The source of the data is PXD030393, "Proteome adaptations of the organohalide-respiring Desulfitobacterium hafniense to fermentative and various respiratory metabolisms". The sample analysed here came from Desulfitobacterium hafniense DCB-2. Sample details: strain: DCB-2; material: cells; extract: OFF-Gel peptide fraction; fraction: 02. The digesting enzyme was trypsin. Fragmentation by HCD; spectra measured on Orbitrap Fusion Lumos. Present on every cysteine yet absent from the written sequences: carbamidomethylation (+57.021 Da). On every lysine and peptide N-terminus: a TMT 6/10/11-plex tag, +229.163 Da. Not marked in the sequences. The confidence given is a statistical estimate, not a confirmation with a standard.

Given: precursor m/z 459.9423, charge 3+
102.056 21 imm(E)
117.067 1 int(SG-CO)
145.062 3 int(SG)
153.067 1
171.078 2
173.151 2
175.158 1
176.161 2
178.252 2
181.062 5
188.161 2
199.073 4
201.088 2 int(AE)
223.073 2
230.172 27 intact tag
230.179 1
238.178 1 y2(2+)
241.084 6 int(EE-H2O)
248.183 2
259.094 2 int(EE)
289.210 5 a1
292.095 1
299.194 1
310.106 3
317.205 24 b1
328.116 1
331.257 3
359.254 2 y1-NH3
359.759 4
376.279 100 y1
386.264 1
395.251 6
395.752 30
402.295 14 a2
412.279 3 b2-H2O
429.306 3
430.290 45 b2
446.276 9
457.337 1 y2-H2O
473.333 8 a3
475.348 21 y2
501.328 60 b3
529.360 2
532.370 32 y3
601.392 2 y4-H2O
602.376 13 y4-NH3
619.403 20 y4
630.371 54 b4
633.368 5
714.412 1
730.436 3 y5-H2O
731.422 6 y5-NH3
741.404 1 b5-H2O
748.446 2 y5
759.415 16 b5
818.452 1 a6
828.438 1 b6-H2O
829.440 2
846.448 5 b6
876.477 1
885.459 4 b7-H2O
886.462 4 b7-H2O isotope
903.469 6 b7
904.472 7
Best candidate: SIAEESGVK
Reliability: 99%
Runners-up: none close
Molecular formula: C54[13C]8H106N12[15N]2O20 | Calculated mass: 1376.7917 Da | Matched intensity: 83% | Bond coverage: 8 of 8 | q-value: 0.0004 | From protein: Citrate transporter (Dhaf_1314, B8G252) | Location: 433-441 | Taxon: Desulfitobacterium hafniense | Order not fixed by the main ion series: none